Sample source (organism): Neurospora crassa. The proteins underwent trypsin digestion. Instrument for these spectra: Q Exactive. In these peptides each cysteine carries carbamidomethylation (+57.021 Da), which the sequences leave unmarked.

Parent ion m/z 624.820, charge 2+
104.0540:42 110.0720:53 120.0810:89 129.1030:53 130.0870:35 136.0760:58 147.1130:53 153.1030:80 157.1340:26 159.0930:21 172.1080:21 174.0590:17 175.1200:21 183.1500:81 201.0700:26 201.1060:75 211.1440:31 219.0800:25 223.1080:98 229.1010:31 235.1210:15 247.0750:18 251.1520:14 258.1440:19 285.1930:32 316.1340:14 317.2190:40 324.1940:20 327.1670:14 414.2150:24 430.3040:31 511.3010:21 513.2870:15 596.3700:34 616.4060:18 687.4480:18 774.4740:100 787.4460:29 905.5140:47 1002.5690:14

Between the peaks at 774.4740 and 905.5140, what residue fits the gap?
The peaks are 131.0400 apart, matching methionine (M) with residue mass 131.0405.

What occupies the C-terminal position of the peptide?
Lysine [K].

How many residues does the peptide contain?
It has 12 residues.

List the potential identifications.
1. MDPMSASVIGIK, probability 0.99

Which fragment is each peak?
m/z 147.1130: y1
m/z 317.2190: y3
m/z 430.3040: y4
m/z 616.4060: y6
m/z 687.4480: y7
m/z 774.4740: y8
m/z 905.5140: y9
m/z 1002.5690: y10
m/z 247.0750: b2
m/z 129.1030: y1-H2O
m/z 130.0870: y1-NH3
m/z 219.0800: a2
m/z 316.1340: a3
m/z 258.1440: int ASV
m/z 104.0540: M immonium

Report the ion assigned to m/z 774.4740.
m/z 774.4740 is due to y8, that is, the last 8 residues (SASVIGIK), charge 1+.